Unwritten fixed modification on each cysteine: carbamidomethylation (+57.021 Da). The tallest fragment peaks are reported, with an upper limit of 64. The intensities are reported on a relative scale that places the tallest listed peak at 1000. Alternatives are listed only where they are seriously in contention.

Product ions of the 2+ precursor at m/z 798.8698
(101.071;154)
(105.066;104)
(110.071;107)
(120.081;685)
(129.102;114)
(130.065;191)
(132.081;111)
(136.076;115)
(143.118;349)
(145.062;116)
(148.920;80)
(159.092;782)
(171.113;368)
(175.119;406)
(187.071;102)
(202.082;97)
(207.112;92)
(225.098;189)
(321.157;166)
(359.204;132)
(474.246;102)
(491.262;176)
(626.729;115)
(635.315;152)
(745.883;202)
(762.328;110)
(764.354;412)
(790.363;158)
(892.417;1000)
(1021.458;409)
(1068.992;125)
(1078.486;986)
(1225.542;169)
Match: GLSGGFGEGAESELMR
Reliability: confident, 99%
Close rivals: nothing close
Formula: C66H105N19O25S | Share of listed intensity explained: 63% | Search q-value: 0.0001 | Protein: Proenkephalin-B (PDYN, F6R267) | Residues: 131-146 | Species: Macaca mulatta | Observed mass: 1595.725 Da | Residues whose order the peaks leave open: G1-L2, S3-G5, S12-M15
Fragment matches: 120.08: immonium F, 143.12: a2, 171.11: b2, 175.12: y1, 187.07: int GE, 202.08: int SGG, 635.32: y5, 762.33: b9, 764.35: y6, 790.36: p-NH3^2, 892.42: y8, 1021.46: y9, 1078.49: y10, 1225.54: y11

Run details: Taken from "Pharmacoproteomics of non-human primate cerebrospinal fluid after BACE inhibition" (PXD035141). Source species: Macaca mulatta. Sample details: material: cerebrospinal fluid. Proteolytic enzyme: trypsin. Instrument: Q Exactive; fragmentation: HCD.